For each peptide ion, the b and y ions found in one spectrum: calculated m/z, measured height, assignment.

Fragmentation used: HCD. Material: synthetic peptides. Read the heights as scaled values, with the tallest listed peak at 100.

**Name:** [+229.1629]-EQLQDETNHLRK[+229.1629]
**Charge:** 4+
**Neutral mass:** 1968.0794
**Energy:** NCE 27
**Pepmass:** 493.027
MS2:
323.234:1.00% <y3²⁺>
333.208:2.00% <y6³⁺>
359.213:5.00% <b1>
391.764:2.00% <y4²⁺>
414.565:6.00% <y8³⁺>
448.785:7.00% <y5²⁺>
457.251:5.00% <y9³⁺>
487.271:77.00% <b2>
494.946:3.00% <y10³⁺>
499.309:26.00% <y6²⁺>
563.830:25.00% <y7²⁺>
600.355:27.00% <b3>
621.344:100.00% <y8²⁺>
685.373:25.00% <y9²⁺>
728.414:2.00% <b4>
843.441:1.00% <b5>

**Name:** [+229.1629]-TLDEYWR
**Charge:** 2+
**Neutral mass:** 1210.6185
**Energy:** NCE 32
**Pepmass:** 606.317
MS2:
175.119:56.98% <y1>
331.218:16.00% <b1>
361.198:6.00% <y2>
444.302:9.00% <b2>
524.262:35.01% <y3>
559.329:100.00% <b3>
653.304:91.02% <y4>
688.371:70.02% <b4>
768.331:10.00% <y5>
851.435:79.98% <b5>
881.415:16.00% <y6>
1037.514:22.00% <b6>

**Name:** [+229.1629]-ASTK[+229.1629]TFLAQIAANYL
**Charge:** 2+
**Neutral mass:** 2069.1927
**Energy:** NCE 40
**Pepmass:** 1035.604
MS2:
295.165:6.00% <y2>
301.207:8.00% <b1>
388.239:5.00% <b2>
489.287:3.00% <b3>
604.376:58.01% <b7²⁺>
639.895:68.02% <b8²⁺>
703.924:100.00% <b9²⁺>
760.466:16.00% <b10²⁺>
795.985:10.00% <b11²⁺>
831.503:1.00% <b12²⁺>
846.545:5.00% <b4>
947.593:7.00% <b5>
1094.661:9.00% <b6>
1207.745:8.00% <b7>
1278.782:8.00% <b8>
1406.841:4.00% <b9>